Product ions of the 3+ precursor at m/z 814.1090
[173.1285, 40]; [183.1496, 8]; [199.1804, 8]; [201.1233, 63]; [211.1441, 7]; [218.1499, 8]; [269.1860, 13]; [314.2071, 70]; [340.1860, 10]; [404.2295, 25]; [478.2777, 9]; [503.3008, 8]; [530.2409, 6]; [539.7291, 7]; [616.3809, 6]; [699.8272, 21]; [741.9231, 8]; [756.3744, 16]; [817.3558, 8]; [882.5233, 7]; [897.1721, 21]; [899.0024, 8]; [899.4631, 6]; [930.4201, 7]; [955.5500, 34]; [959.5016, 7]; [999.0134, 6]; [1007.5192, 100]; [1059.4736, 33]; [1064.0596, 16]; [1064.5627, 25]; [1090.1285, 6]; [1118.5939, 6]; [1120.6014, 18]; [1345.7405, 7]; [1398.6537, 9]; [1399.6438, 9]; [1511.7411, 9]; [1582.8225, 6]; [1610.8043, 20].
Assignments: 173.13 (a2) | 183.15 (int LP-CO) | 201.12 (b2) | 211.14 (int LP) | 218.15 (y2) | 314.21 (b3) | 340.19 (int LEP) | 404.23 (y3) | 503.30 (y4) | 616.38 (y5) | 999.01 (y17-NH3^2+) | 1007.52 (y17^2+) | 1064.06 (y18^2+) | 1064.56 (y18^2+ isotope) | 1120.60 (y19^2+) | 1582.82 (b14)
Best candidate: SLLLPFEDRGDLEPLELVWAK - 0.90
Mods: none | Share of listed intensity explained: 59% | Cleavages seen: 8 of 20 | Protein: Bromodomain and PHD finger-containing protein 3 (BRPF3, Q9ULD4) | Organism: Homo sapiens | Observed mass: 2439.305 Da | Order not fixed by the main ion series: S1-L2, P5-P14, L15-E16, A20-K21

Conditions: Species sampled: Homo sapiens. Conditions of this sample: strain: U2OS; treatment: hydroxyurea; time: 24 h; extract: His10-SUMO-2 conjugate purification (denaturing). Cleavage enzyme: trypsin. Precursor fragmentation: HCD.